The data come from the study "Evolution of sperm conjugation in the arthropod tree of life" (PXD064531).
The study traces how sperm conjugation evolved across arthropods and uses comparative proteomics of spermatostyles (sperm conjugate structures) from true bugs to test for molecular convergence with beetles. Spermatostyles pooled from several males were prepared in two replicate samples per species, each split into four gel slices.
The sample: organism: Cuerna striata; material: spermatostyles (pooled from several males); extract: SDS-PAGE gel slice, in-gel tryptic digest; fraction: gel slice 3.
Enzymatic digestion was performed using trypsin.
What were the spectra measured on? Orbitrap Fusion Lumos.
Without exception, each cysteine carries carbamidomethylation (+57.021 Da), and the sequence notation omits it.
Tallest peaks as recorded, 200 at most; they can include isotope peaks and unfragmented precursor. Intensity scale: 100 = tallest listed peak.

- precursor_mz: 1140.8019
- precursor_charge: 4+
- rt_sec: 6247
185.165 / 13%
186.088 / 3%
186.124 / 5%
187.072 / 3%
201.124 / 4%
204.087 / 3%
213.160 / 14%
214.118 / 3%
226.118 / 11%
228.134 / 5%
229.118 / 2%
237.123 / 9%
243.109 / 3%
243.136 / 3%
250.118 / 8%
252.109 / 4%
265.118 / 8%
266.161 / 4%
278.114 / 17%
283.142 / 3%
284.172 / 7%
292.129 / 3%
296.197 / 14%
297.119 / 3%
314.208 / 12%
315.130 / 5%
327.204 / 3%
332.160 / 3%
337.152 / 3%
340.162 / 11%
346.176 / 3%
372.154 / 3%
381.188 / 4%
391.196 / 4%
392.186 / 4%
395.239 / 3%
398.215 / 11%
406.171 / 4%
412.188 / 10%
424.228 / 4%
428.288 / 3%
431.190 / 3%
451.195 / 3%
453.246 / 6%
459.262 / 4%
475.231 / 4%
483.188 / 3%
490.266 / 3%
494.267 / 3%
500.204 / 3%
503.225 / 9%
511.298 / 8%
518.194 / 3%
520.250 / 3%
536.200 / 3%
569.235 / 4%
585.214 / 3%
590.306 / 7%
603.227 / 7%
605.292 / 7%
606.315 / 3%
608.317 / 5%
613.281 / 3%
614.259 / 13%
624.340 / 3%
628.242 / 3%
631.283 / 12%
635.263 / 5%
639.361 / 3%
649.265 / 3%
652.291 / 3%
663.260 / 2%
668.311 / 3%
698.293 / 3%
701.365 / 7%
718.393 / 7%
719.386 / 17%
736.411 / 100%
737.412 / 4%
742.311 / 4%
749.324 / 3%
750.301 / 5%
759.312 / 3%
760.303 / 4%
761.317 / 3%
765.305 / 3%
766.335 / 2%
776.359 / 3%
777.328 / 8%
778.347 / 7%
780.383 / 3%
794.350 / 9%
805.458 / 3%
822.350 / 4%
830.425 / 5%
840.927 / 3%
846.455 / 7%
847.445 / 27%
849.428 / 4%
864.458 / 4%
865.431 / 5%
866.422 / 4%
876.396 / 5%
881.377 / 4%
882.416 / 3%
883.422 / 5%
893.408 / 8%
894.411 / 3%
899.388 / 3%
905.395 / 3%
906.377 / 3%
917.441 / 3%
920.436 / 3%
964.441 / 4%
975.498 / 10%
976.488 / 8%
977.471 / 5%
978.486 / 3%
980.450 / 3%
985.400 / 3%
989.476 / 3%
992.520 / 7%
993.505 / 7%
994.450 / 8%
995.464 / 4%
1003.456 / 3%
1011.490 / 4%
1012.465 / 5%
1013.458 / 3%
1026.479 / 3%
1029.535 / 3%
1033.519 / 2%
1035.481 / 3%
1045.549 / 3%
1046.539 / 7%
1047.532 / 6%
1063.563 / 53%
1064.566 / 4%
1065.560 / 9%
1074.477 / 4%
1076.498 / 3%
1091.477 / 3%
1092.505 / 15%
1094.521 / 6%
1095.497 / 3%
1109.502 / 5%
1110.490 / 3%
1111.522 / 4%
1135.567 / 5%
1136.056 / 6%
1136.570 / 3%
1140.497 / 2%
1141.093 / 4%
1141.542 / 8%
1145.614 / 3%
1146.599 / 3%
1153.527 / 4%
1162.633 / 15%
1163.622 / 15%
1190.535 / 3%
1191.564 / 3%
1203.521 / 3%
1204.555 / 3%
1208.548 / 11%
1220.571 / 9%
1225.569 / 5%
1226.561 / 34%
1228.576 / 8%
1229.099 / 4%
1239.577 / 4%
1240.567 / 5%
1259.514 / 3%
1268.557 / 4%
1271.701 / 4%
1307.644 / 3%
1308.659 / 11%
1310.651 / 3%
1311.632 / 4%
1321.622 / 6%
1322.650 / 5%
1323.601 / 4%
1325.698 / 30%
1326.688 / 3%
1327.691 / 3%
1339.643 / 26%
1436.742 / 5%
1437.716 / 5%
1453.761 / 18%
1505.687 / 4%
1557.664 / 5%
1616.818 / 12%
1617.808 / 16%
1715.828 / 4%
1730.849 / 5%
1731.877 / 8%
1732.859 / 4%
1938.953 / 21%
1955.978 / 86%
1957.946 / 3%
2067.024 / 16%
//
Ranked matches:
1. LVTYFGN(+0.98)SEVDLYNVINYGQGEQPQNYQYVAQQPQLNHK (0.90)
Modified residues: deamidation on N7; Molecular formula: C205H299N53O66; Share of listed intensity explained: 62%; Bond coverage: 22 of 38; Observed mass: 4559.178 Da; Residues whose order the peaks leave open: L1-V2, Y4-F5, G6-S8, Y13-V15, I16-Q23, P24-Q25, H38-K39
Fragment matches: y_6 at 736.411; y_16 at 1955.978; y_9 at 1063.563; b_11 at 1226.561; y_11 at 1325.698; y_7-NH3 at 847.445; b_12 at 1339.643; y_16-NH3 at 1938.953; y_12 at 1453.761; y_6-NH3 at 719.386; internal YN at 278.114; y_17-NH3 at 2067.024; y_13+i at 1617.808; y_10 at 1162.633; b_3-H2O at 296.197; b_2 at 213.160; a_2 at 185.165; y_13 at 1616.818; internal PQNYQ at 631.283; b_3 at 314.208; y_3 at 398.215; internal PQN at 340.162; b_11-H2O at 1208.548; internal QP at 226.118; y_11-NH3 at 1308.659; y_8-NH3 at 975.498; internal TYF at 412.188; internal TY-CO at 237.123; internal PQNYQY at 794.350; internal PQNY at 503.225; internal TY at 265.118; b_9-H2O at 994.450; internal YN-CO at 250.118; y_4 at 511.298; y_8 at 992.520; internal PQLNH at 590.306; y_9-NH3 at 1046.539; y_2 at 284.172; internal PQLN at 453.246; b_12-H2O at 1321.622; y_12-NH3 at 1436.742; internal IN at 228.134; b_8 at 883.422; internal QGE at 315.130; internal NV-CO at 186.124; y_14 at 1730.849; b_9 at 1012.465; internal QNY at 406.171; b_4-H2O at 459.262; internal LYN at 391.196; y_9+i at 1064.566; internal NH at 252.109; b_15 at 1715.828; internal VT at 201.124; y_7-NH3(2+) at 424.228; y_2-H2O at 266.161; y_3-NH3 at 381.188; internal NYQY at 569.235; y_6+i at 737.412; b_10 at 1111.522; internal NVI at 327.204; internal NV at 214.118; y_10-NH3 at 1145.614; internal YQ at 292.129; internal QN at 243.109; y_5 at 639.361; b_5 at 624.340; internal LYNV at 490.266; internal GQGE at 372.154; internal GE at 187.072; internal YFGN(+0.98) at 483.188; internal GQ at 186.088; y_4-NH3 at 494.267; internal QGE-H2O at 297.119; internal EV at 229.118